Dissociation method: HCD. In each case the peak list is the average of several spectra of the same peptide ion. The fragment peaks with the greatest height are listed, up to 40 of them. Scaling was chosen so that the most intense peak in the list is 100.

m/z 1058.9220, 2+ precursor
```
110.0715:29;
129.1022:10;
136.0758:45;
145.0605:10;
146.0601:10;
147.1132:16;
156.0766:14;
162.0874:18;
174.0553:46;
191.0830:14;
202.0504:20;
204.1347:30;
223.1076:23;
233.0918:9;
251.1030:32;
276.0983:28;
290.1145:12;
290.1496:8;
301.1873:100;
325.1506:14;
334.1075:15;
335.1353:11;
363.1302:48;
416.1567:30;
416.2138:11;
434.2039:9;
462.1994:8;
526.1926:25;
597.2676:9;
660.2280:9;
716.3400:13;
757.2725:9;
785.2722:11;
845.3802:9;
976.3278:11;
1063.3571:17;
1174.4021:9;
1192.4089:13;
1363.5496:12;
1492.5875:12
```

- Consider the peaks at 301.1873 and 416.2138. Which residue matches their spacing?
  The gap amounts to 115.0265; the matching residue is aspartate (D) at residue mass 115.0269.

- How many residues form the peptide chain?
  A total of 18 residues.

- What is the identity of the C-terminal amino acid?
  Residue: lysine (K).

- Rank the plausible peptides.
  * YSGW[Dioxidation]VESSDNDEHYDPGK (99%)

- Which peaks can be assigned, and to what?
  y1 = 147.11; y2 = 204.13; y3 = 301.19; y4 = 416.21; y6 = 716.34; y7 = 845.38; y12 = 1363.55; y13 = 1492.59; b2 = 251.10; b4 = 526.19; y1-H2O = 129.10; b2-H2O = 233.09; b3-H2O = 290.11; a2 = 223.11; int. SG = 145.06; int. GW[Dioxidation] = 276.10; int. SGW[Dioxidation] = 363.13; int. HYD = 416.16; int. SGW[Dioxidation]V = 462.20; imm(H) = 110.07; imm(Y) = 136.08

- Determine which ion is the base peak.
  At m/z 301.1873 the ion is y3, which denotes the last 3 residues (PGK), charge 1+.

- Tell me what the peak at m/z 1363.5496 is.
  m/z 1363.5496 is due to y12, that is, the last 12 residues (SSDNDEHYDPGK), charge 1+.

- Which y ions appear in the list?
  y1, y2, y3, y4, y6, y7, y12 and y13.